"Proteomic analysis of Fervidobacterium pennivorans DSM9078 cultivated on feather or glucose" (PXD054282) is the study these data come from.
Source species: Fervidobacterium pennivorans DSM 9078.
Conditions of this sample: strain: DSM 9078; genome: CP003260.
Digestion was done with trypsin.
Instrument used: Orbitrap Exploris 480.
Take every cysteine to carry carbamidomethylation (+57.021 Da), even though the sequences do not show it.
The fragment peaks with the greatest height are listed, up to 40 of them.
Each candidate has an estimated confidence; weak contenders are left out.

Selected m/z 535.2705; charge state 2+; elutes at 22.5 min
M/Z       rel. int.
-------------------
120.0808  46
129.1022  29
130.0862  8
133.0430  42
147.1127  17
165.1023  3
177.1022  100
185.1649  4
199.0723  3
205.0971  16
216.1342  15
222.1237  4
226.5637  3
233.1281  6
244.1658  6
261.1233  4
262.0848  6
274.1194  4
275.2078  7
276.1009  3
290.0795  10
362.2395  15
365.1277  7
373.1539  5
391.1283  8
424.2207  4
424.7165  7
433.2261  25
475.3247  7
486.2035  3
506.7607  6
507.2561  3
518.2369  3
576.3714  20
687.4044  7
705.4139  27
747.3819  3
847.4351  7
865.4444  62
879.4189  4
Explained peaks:
147.1127: y1
275.2078: y2
362.2395: y3
475.3247: y4
576.3714: y5
705.4139: y6
865.4444: y7
433.2261: y7(2+)
506.7607: y8(2+)
205.0971: b2
365.1277: b3
129.1022: y1-18
130.0862: y1-17
687.4044: y6-18
847.4351: y7-18
424.2207: y7-18(2+)
424.7165: y7-17(2+)
177.1022: a2
216.1342: int. SK
262.0848: int. CE-28
290.0795: int. CE
391.1283: int. CET
120.0808: Imm-F
133.0430: Imm-C(cam)
Top candidate: GFCETLSKK (confidence 0.99)
Modifications: only the fixed ones
Monoisotopic mass: 1068.5274 Da
Error: -0.9 ppm
Intensity explained: 89%
Cleavages seen: 8 of 8
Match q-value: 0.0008
Protein match: DAK2 domain fusion protein YloV (Ferpe_0055, H9U9M4)
Protein positions: 93-101
Measured neutral mass: 1068.526 Da